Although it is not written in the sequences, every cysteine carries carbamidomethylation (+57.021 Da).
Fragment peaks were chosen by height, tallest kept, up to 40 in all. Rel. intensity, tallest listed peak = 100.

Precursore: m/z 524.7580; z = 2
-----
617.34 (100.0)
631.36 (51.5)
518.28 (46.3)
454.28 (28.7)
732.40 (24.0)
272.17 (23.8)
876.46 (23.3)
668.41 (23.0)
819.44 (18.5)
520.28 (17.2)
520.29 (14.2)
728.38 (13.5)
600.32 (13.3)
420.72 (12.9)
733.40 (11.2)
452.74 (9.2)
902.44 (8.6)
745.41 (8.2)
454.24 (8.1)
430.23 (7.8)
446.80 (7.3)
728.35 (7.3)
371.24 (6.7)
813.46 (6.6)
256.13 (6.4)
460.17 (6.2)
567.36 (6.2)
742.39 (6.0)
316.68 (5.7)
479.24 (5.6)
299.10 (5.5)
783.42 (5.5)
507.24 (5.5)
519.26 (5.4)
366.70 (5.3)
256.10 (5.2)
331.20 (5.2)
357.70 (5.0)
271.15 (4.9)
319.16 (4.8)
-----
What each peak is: 272.17 y2, 299.10 b4-H2O, 357.70 y6-H2O²⁺, 366.70 y6²⁺, 371.24 y3, 454.28 y4-CH4SO, 518.28 y4, 631.36 y5, 668.41 y6-CH4SO, 732.40 y6, 819.44 y7, 876.46 y8
Top candidate: GDGSTIM[Oxidation]VPR [0.99]
Mods: oxidation on M7
Formula: C42H73N13O16S
Calculated monoisotopic mass: 1047.5019 Da
Intensity explained: 45%
Bonds covered: 7 of 9
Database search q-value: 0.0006
Protein: Flagellar M-ring protein (fliF, Q04954)
Protein's organism: Caulobacter vibrioides
Neutral mass: 1047.501 Da
Residues whose order the peaks leave open: G1-D2, P9-R10

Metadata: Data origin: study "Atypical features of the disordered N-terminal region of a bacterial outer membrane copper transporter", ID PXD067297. The sample was taken from Caulobacter vibrioides NA1000. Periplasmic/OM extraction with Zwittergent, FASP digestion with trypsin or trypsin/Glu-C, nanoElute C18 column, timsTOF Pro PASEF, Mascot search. Experimental condition: strain: NA1000; medium: PYE. Protease for the digest: trypsin. The instrument used was timsTOF Pro.